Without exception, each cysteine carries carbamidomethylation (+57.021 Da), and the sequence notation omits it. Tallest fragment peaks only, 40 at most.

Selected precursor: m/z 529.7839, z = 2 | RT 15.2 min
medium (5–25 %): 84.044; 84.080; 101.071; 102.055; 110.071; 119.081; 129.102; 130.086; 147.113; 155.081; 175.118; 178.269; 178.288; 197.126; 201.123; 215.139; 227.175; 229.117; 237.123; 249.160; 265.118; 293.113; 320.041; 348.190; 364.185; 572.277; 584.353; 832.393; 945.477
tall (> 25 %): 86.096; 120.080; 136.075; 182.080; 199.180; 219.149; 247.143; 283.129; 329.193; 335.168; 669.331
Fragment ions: 84.044 = imm. Q-NH3; 86.096 = imm. L/I; 101.071 = imm. Q; 136.075 = imm. Y; 155.081 = int GP; 175.118 = y1; 199.180 = a2; 227.175 = b2; 329.193 = y3; 335.168 = y6++; 572.277 = y5; 669.331 = y6; 832.393 = y7; 945.477 = y8
Call: LLYPQDGPR
Match confidence: 0.99
Not ruled out: none close
Modified residues: none
Chemical formula: C48H75N13O14
Monoisotopic mass: 1057.5556 Da
Matched intensity: 51%
Cleavages seen: 6 of 8
From protein: Prosaposin (PSAP, P07602)
Position in protein: 178-186
Species: Homo sapiens
Order taken from the database: Q5-D6, G7-P8

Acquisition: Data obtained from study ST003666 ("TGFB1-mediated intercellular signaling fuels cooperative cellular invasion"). The sample material stems from Homo sapiens. Sample details: material: conditioned medium; strain: follower subpopulation. Enzymatic digestion was performed using trypsin. Acquisition details: instrument Thermo Orbitrap Fusion Lumos Tribrid, fragmentation HCD.